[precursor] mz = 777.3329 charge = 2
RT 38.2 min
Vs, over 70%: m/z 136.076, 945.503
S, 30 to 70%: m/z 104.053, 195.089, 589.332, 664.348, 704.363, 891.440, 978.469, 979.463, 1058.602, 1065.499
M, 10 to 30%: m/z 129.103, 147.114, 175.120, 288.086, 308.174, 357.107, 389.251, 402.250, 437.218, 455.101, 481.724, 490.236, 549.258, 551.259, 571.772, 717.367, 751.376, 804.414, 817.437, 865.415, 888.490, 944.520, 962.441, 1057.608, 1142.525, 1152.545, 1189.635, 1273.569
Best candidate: N[+0.9840]GDNSSSSSWENIR
How sure: 95%
Next best: none found
PTMs: deamidation on N1; Calculated monoisotopic mass: 1552.6390 Da; Mass error: +7.9 ppm; Explained intensity: 22%; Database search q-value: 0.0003
Interpreted peaks: 175.120 y1, 402.250 y3, 717.367 y5, 804.414 y6, 891.440 y7, 978.469 y8, 1065.499 y9, 1152.545 y10, 288.086 b3, 437.218 y7-H2O++

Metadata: Sample source (organism): Saccharomyces cerevisiae. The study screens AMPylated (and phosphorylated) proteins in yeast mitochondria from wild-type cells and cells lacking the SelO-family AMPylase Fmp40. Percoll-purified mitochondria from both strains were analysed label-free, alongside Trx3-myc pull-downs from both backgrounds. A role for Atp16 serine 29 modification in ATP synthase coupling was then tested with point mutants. The sample: material: mitochondria; genotype: wild type; method: Orbitrap Exploris 480, DDA positive mode. Digestion protease: trypsin. Peptide fragmentation: HCD.